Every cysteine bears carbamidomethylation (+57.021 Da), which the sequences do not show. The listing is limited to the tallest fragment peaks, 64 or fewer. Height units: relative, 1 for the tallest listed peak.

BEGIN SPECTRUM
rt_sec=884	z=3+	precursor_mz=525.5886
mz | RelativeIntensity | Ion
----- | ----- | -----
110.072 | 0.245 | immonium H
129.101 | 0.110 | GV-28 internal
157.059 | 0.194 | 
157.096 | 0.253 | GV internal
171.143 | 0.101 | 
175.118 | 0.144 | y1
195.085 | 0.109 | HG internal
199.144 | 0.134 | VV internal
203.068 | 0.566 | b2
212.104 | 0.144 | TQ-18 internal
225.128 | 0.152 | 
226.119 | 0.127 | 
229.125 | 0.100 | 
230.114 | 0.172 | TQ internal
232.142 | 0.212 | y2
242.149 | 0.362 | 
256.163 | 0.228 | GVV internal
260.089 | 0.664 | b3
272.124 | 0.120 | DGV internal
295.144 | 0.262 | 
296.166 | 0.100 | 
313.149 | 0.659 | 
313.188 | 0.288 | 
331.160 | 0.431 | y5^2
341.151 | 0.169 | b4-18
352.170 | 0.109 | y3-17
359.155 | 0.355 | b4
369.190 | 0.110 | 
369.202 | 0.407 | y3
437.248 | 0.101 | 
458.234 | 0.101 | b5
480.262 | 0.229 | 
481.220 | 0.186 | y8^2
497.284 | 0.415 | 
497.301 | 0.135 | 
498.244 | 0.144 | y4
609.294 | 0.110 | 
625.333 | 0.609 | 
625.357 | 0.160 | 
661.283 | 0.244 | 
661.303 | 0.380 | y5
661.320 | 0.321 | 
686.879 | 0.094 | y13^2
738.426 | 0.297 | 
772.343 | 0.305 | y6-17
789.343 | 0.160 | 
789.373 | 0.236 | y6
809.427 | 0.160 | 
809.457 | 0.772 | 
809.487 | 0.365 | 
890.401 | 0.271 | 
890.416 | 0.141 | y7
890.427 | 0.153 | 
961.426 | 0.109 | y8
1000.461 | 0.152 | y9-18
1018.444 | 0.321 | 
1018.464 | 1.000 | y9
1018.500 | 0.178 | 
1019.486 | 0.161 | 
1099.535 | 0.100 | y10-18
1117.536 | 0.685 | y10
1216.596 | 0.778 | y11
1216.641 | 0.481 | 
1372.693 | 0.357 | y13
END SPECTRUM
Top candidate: SDGVVVGATQYEHGR
ID confidence: 99%
Calculated mass: 1573.7485 Da

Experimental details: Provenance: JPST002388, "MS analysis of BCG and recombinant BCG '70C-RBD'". Protease used: trypsin. Instrument | TripleTOF 5600.